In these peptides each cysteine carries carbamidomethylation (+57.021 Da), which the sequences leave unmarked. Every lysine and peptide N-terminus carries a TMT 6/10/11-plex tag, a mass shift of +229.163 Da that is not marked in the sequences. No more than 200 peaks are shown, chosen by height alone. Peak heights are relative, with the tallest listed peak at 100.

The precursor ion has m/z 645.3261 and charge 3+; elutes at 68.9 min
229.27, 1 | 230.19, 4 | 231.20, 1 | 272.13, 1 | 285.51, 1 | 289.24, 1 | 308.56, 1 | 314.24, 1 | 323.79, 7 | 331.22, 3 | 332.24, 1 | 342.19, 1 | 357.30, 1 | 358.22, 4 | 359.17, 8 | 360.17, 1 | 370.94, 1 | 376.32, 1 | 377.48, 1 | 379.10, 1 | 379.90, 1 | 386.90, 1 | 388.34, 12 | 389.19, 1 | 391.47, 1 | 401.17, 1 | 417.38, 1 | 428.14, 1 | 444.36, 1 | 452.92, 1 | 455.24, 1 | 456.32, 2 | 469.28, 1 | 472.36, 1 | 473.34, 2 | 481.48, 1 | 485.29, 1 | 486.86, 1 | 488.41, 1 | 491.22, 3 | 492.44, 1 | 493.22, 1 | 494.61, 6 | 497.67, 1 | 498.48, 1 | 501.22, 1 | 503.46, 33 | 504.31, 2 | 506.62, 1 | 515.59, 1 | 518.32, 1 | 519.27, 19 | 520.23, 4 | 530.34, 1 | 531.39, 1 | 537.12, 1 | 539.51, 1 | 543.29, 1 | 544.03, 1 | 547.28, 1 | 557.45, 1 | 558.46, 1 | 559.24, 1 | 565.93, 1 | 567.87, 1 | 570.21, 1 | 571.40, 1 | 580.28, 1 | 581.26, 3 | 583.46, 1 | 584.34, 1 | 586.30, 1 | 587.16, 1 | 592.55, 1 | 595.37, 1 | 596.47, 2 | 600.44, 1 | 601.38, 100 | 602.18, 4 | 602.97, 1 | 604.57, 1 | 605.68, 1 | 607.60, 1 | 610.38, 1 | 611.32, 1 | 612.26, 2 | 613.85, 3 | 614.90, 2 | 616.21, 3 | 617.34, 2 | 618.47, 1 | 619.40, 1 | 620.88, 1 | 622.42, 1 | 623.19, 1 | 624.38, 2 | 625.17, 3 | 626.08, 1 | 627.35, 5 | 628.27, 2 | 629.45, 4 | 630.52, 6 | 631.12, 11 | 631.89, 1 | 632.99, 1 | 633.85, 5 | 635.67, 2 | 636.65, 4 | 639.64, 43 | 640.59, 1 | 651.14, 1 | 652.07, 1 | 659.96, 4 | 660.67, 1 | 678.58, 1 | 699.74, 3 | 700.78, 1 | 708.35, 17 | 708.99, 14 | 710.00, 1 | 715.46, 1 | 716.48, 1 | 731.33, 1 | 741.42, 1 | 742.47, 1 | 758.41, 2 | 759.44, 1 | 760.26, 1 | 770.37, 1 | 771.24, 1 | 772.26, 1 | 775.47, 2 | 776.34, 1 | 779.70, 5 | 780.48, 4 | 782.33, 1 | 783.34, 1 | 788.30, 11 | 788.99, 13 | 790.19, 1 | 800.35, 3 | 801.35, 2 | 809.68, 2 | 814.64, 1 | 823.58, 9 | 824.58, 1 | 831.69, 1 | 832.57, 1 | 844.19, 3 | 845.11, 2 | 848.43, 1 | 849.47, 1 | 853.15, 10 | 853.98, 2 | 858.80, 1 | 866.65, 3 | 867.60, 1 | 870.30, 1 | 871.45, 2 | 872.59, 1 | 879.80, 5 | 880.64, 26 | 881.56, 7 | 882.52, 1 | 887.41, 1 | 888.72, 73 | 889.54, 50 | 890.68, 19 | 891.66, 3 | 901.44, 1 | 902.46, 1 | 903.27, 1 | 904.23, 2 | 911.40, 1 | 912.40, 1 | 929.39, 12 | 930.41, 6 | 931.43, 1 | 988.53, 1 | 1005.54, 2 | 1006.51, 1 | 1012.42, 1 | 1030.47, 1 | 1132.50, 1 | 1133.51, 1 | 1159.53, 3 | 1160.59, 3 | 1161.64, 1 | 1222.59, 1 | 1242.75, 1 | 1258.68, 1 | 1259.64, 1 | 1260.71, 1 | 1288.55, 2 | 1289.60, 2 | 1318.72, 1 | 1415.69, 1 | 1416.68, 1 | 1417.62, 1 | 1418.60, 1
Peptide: ECPPSETEEKNR
How sure: 99%
Modified residues: only the fixed ones | Calculated mass: 1932.9617 Da | Share of listed intensity explained: 32% | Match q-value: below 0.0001 | Source protein: Malonyl-CoA decarboxylase, mitochondrial (Mlycd, Q920F5) | Position in protein: 270-281 | Protein's organism: Rattus norvegicus | Precursor neutral mass: 1932.956 Da | Order not shown by the fragments: P4-S5, T7-E8
Peak annotations: 323.79 y3 2+ | 388.34 y4 2+ | 503.46 y6 2+ | 659.96 y9 2+ | 708.35 y10 2+ | 788.30 y11 2+ | 359.17 b1 | 519.27 b2 | 616.21 b3 | 800.35 b5 | 929.39 b6 | 1159.53 b8 | 1288.55 b9 | 823.58 b10 2+ | 880.64 b11 2+ | 629.45 y3-NH3 | 758.41 y4-NH3 | 871.45 b11-H2O 2+ | 331.22 a1 | 491.22 a2 | 639.64 p-H2O 3+ | 360.17 b1 iso1 | 520.23 b2 iso1 | 759.44 y4-NH3 iso1 | 801.35 b5 iso1 | 930.41 b6 iso1 | 1289.60 b9 iso1

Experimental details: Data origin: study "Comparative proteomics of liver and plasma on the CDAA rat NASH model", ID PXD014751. The sample was obtained from Rattus norvegicus. Experimental condition: strain: Han Wistar (RjHan:WI); time: 12 weeks on diet; diet: CDAA and CSAA animals mixed in one TMT plex. The proteins had been digested by trypsin. Precursors were fragmented using CID; instrument: Orbitrap Fusion Lumos. Fragment m/z values are accurate only to about 0.5.